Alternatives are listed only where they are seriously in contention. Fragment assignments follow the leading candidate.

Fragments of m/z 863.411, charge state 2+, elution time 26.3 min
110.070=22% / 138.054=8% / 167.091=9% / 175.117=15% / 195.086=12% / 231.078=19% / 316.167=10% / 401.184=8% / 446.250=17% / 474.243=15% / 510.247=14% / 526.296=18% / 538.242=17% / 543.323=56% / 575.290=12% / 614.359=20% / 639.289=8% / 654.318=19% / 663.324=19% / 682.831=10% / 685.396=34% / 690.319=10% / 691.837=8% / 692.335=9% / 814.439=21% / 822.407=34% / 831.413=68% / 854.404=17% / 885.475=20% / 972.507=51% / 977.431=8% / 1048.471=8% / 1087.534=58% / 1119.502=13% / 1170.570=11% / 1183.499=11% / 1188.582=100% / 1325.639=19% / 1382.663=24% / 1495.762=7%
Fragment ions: 175.117 -> y1 +R, 543.323 -> y5, 614.359 -> y6 +A, 685.396 -> y7 +A, 814.439 -> y8 +E, 885.475 -> y9 +A, 972.507 -> y10 +S, 1087.534 -> y11 +D, 1188.582 -> y12 +T, 1325.639 -> y13 +H, 663.324 -> y13^2, 1382.663 -> y14 +G, 691.837 -> y14^2, 231.078 -> b2 +(fo)-AM, 401.184 -> b4 +IG, 538.242 -> b5 +H, 639.289 -> b6 +T, 1183.499 -> b12, 526.296 -> y5-NH3, 1170.570 -> y12-H2O, 654.318 -> y13-H2O^2, 682.831 -> y14-H2O^2, 316.167 -> a3, 510.247 -> a5, 854.404 -> precursor-H2O^2, 167.091 -> int(GH-CO), 195.086 -> int(GH), 110.070 -> imm. H, 692.335 -> y14^2 iso1
Top candidate: (fo)-AMIGHTDSAEAAPGTIR
Estimated confidence: 90%
Close rivals: -
Molecular formula: C71H116N22O26S
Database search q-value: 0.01
From protein: Nucleoside diphosphate kinase, mitochondrial (NME4, O00746)
Residues: 122-138
Organism: Homo sapiens
Measured neutral mass: 1724.807 Da
Residues the ladder does not order: A1-M2, P13-I16

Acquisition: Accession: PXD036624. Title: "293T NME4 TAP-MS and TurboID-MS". The sample was prepared from Homo sapiens. Sample conditions: strain: HEK293T; material: cells; treatment: bait: NME4. The peptides result from digestion with trypsin. Fragment spectra were generated by HCD and measured on Q Exactive HF.